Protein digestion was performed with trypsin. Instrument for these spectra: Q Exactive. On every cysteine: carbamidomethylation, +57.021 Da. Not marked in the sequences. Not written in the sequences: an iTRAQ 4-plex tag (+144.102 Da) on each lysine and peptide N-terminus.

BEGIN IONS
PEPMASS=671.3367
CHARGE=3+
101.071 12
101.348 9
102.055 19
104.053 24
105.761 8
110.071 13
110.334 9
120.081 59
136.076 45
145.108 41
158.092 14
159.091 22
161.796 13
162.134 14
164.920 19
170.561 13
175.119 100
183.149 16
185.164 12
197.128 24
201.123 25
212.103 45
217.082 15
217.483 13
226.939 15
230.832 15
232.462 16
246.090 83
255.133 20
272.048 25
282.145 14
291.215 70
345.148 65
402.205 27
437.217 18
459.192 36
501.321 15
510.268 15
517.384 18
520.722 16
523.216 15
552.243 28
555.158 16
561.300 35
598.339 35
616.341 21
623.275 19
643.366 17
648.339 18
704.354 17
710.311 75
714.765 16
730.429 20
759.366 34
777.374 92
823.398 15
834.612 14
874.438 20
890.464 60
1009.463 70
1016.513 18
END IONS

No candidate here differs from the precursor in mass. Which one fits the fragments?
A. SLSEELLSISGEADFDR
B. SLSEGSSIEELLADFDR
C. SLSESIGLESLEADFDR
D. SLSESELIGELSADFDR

Answer: D
In terms of matched b and y ions, the counts are 6 for A, 5 for B, 6 for C and 11 for D.

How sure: firm, 99%
Peak annotations: y(1) 175.119; b(6) 777.374; y(6) 710.311; y(9) 1009.463; b(7) 890.464; imm. F 120.081; cleaved tag 145.108; b(4) 561.300; b(6)-H2O 759.366; y(4) 552.243; y(5) 623.275; imm. E 102.055; y(3) 437.217; b(5) 648.339; y(7) 823.398; y(1)-NH3 158.092